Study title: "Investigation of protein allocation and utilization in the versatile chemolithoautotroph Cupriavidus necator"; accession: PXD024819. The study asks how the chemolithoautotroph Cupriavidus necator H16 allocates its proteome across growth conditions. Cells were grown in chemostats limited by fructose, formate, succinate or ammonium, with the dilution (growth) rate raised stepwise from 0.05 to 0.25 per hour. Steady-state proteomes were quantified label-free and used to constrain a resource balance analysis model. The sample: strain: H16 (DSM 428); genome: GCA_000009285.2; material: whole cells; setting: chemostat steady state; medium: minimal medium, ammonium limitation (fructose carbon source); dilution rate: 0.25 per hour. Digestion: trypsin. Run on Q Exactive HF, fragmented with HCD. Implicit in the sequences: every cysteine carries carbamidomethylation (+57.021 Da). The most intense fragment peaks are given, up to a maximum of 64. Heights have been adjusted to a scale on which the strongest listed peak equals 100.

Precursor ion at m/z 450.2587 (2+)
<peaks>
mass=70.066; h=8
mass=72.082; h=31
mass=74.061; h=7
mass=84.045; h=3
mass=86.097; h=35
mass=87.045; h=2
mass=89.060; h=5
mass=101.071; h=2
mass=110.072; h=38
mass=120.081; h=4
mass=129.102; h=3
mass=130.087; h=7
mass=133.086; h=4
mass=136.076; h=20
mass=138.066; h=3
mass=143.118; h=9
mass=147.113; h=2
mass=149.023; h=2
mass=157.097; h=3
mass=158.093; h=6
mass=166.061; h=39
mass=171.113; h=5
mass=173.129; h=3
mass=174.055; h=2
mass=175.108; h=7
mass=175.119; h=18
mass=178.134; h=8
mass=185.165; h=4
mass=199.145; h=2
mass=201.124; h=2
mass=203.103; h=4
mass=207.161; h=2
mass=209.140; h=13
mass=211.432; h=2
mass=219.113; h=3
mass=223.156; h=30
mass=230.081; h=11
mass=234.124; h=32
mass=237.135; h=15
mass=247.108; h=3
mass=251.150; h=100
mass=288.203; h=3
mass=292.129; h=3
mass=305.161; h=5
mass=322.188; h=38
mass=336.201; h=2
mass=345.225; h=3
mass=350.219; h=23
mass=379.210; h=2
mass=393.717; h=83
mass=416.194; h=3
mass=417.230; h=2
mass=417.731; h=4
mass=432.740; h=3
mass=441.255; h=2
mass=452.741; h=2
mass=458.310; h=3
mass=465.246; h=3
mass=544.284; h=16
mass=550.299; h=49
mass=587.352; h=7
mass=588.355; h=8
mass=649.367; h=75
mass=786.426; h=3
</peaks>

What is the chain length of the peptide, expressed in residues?
It contains 7 residues.

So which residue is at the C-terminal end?
It is arginine (R).

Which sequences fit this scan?
  LHVVEFR	confident, 99%

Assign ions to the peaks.
| m/z | ion |
|---|---|
| 72.082 | Imm-V |
| 84.045 | Imm-E-H2O |
| 86.097 | Imm-L/I |
| 110.072 | Imm-H |
| 120.081 | Imm-F |
| 158.093 | y1-NH3 |
| 175.119 | y1 |
| 199.145 | internal VV |
| 209.140 | internal HV-CO |
| 223.156 | a2 |
| 237.135 | internal HV |
| 251.150 | b2 |
| 305.161 | y2-NH3 |
| 322.188 | y2 |
| 336.201 | internal HVV |
| 350.219 | b3 |
| 393.717 | y6^2+ |
| 441.255 | precursor-H2O^2+ |
| 465.246 | internal HVVE |
| 550.299 | y4 |
| 649.367 | y5 |
| 786.426 | y6 |

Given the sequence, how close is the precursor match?
The m/z calculates to 450.2585, so the error is +0.4 ppm.

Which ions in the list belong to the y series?
y1, y2, y4, y5 and y6.

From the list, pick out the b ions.
b2 and b3.